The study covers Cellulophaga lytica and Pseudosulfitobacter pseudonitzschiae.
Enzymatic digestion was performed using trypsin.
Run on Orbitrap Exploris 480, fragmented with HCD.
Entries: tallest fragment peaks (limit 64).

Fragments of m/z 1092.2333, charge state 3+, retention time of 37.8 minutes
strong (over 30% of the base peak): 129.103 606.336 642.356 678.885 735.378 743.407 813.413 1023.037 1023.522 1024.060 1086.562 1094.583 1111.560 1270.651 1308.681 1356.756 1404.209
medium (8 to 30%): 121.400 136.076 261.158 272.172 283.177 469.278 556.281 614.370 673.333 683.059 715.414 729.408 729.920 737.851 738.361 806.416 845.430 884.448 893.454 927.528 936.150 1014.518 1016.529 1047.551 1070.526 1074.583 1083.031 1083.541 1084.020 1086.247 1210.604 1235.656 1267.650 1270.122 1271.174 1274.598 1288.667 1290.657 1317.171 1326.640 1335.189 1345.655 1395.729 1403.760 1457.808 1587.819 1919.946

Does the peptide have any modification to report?
Nope.

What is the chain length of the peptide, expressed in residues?
Residue count: 31.

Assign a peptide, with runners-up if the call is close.
GGLQLHEASFAYAELTETPGKFAITPGNLNK
Estimated probability: 99%
Other contenders: none close

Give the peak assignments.
129.103 → y1-H2O+
136.076 → imm. Y
261.158 → y2+
283.177 → internal PGK
469.278 → b5+
556.281 → b11++
606.336 → b6+
614.370 → internal PGKFAI
642.356 → y6+
673.333 → b13++
678.885 → y13++
729.408 → y14++
735.378 → b7+
737.851 → b14++
743.407 → y7+
806.416 → b8+
893.454 → b9+
927.528 → y9+
1074.583 → y10+
1086.562 → p-NH3+++
1111.560 → b11+
1270.651 → y24++
1274.598 → b12+
1317.171 → b25++
1335.189 → y25++
1345.655 → b13+
1356.756 → y13+
1457.808 → y14+

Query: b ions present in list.
b5, b6, b7, b8, b9, b11, b12, b13, b14 and b25.

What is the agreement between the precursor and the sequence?
The calculated m/z is 1092.2296, so the error is +3.4 ppm.

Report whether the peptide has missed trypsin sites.
1, located after K21.